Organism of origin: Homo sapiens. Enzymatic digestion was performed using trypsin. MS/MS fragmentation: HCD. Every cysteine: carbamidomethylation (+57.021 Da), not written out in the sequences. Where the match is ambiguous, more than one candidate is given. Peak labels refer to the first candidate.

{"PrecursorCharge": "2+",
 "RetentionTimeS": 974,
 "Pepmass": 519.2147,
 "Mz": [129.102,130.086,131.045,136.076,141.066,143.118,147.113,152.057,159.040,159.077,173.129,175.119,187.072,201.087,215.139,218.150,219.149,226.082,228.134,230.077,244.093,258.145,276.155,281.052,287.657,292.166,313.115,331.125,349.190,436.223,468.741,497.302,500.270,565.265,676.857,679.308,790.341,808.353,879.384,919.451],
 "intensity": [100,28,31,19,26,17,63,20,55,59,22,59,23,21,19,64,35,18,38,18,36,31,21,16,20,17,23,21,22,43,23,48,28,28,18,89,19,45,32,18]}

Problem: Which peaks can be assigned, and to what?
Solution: 147.11 y1 +K; 218.15 y2 +A; 349.19 y3 +M; 436.22 y4 +S; 565.27 y5 +E; 679.31 y6 +N; 808.35 y7 +E; 879.38 y8 +A; 159.04 b1 +[Carbamyl]-D; 230.08 b2 +A; 129.10 y1-H2O; 130.09 y1-NH3; 790.34 y7-H2O; 131.05 a1; 331.13 a3; 201.09 internal-AE; 226.08 internal-EN-H2O; 244.09 internal-EN

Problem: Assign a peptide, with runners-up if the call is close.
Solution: {"[Carbamyl]-DAENESMAK": "confident"}

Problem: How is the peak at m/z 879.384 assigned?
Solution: The identity of the m/z 879.384 peak is y8: the last 8 residues (AENESMAK), charge 1+.

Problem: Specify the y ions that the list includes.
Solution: y1, y2, y3, y4, y5, y6, y7 and y8.

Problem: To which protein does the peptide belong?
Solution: Formin-like protein 1 (FMNL1, O95466), residues 417 to 425.

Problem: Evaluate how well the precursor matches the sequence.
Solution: Error +1.6 ppm vs. calculated m/z 519.2138.